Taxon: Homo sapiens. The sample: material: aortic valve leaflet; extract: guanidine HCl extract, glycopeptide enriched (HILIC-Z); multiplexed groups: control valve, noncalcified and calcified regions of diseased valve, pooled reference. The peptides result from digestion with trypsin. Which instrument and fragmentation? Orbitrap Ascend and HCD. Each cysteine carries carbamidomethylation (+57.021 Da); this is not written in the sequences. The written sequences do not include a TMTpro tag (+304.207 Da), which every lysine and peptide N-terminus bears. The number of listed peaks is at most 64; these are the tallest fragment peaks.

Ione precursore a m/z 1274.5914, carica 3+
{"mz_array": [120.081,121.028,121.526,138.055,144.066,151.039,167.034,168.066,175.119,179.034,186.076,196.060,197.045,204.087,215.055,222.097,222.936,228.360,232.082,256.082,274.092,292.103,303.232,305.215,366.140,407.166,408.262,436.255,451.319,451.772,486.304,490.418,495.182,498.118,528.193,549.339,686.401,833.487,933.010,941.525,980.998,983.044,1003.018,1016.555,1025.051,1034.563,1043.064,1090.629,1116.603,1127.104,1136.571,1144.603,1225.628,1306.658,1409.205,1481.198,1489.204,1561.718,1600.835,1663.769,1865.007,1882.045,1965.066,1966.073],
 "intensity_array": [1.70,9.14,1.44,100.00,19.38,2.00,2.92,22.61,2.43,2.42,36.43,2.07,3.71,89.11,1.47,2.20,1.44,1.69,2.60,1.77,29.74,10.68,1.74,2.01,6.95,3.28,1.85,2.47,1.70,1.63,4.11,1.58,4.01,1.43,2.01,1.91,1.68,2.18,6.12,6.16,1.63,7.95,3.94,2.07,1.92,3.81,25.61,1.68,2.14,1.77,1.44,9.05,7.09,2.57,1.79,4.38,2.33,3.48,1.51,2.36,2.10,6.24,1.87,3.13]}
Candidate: MIENGSLSFLPTLR, glycosylated (about 1940 Da of glycan, composition uncertain)
Assignment confidence: good
Ion assignments: 120.08 -> F immonium; 138.06 -> HexNAc fragment; 144.07 -> HexNAc fragment; 168.07 -> HexNAc-2H2O; 175.12 -> y1; 186.08 -> HexNAc-H2O; 204.09 -> HexNAc; 305.22 -> whole tag; 366.14 -> HexHexNAc; 408.26 -> a1; 436.26 -> b1; 486.30 -> y4; 528.19 -> Hex2HexNAc; 549.34 -> b2; 833.49 -> y7; 941.53 -> Y0 2+; 1043.06 -> Y1 2+; 1090.63 -> y10; 1144.60 -> Y2 2+; 1225.63 -> Y3 2+; 1306.66 -> Y4 2+; 1882.05 -> Y0